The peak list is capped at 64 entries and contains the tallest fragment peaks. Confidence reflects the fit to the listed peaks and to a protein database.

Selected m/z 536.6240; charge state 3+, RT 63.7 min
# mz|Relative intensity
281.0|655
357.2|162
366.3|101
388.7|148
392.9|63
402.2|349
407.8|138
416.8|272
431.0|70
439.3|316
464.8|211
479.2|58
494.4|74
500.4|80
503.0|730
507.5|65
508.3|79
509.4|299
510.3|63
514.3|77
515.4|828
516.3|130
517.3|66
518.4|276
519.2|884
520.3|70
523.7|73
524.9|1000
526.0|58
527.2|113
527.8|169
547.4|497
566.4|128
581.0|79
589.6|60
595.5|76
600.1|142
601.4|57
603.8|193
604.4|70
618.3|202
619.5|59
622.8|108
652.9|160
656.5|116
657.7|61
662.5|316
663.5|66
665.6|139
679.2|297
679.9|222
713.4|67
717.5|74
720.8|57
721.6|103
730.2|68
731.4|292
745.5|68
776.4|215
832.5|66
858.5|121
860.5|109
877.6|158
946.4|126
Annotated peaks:
  402.2 y3 +NLR
  515.4 y4 +I
  662.5 y5 +F
  776.4 y6 +N
  388.7 y6++
  877.6 y7 +T
  439.3 y7++
  618.3 b5
  731.4 b6 +L
  366.3 b6++
  832.5 b7 +T
  416.8 b7++
  946.4 b8 +N
  547.4 b9++ +F
  603.8 b10++ +I
  717.5 b12++ +NL
  357.2 b6-H2O++
  407.8 b7-H2O++
  464.8 b8-H2O++
  516.3 y4 M+1
  663.5 y5 M+1
Sequence: M(+15.99)LQQTLTNFINLR
Reliability: almost certain, 99%
Modified residues: oxidation on M1; Formula: C70H118N20O21S; Calculated mass: 1606.8501 Da; Explained intensity: 40%; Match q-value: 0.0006; Neutral mass: 1606.850 Da

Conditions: Sample details: run type: fraction series; organism: Methanosaeta and Candidatus Velamenicoccus archaeovorus (enrichment culture); material: cells; medium: methanogenic medium with limonene as carbon source; fraction: gel slice 10. Proteolysis was carried out with trypsin. MS2 spectra: CID, acquired on LTQ Orbitrap Velos. The fragment scans are low resolution (about ±0.5 m/z).